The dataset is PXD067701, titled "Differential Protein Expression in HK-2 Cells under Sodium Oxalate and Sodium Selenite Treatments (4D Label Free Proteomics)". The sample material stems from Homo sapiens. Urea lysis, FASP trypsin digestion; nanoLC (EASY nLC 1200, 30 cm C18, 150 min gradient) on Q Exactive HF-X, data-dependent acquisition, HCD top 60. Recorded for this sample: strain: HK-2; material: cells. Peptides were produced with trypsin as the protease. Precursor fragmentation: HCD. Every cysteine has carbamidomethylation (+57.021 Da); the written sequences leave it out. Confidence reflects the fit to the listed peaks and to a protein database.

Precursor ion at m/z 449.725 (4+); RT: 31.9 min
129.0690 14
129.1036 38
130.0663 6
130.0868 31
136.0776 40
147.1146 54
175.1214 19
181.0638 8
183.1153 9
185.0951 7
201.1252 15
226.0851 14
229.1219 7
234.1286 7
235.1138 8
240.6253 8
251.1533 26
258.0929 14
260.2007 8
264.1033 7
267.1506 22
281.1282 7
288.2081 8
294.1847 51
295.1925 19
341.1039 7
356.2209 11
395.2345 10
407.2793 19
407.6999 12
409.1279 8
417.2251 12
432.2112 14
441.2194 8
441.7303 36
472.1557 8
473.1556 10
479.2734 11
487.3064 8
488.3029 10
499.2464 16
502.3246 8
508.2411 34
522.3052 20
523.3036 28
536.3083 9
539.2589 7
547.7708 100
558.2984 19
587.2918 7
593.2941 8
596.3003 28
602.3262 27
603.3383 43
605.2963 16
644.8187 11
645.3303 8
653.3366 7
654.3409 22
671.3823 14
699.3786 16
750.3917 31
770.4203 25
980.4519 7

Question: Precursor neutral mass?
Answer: Take the m/z, subtract 1.00728, multiply what remains by 4, and you get 1794.871 Da.

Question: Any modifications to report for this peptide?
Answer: Negative.

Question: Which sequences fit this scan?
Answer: LHPCPPPDFFRPCR - secure, 99%

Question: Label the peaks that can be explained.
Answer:
- 175.1214: y1
- 432.2112: y3
- 441.7303: y6++
- 499.2464: y7++
- 547.7708: y8++
- 596.3003: y9++
- 644.8187: y10++
- 251.1533: b2
- 508.2411: b4
- 605.2963: b5
- 980.4519: y7-NH3
- 539.2589: y8-NH3++
- 587.2918: y9-H2O++

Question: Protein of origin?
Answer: Nucleolar protein 6 (NOL6, Q9H6R4), residues 253 to 266.

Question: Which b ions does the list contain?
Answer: b2, b4 and b5.

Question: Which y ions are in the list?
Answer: y1, y3, y6, y7, y8, y9 and y10.